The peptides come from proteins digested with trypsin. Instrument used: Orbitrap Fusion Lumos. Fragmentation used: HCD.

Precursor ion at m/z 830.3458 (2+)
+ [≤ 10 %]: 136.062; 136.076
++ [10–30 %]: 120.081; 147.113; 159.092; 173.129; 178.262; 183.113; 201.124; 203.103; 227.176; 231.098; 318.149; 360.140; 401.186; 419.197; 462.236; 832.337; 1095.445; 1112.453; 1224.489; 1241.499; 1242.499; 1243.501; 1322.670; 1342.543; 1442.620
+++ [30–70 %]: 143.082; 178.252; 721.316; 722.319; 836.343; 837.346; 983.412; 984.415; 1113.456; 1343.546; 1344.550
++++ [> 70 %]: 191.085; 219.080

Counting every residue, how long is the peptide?
14 residues in total.

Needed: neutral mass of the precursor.
1658.677 Da, the result of (m/z minus 1.00728) times 2.

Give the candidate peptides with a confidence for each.
SMVTEEFN(+0.98)GSDWEK [99%]

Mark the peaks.
120.081: immonium F
147.113: y1
159.092: immonium W
173.129: internal-VT-28
183.113: internal-VT-18
191.085: a2
201.124: internal-VT
203.103: internal-TE-28
219.080: b2
231.098: internal-TE
318.149: b3
360.140: internal-TEE
401.186: b4-18
419.197: b4
462.236: y3
721.316: y6
836.343: y7
983.412: y8
1112.453: y9
1241.499: y10
1342.543: y11

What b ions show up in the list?
b2, b3 and b4.

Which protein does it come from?
Centromere protein V (CENPV, Q7Z7K6), residues 248 to 261.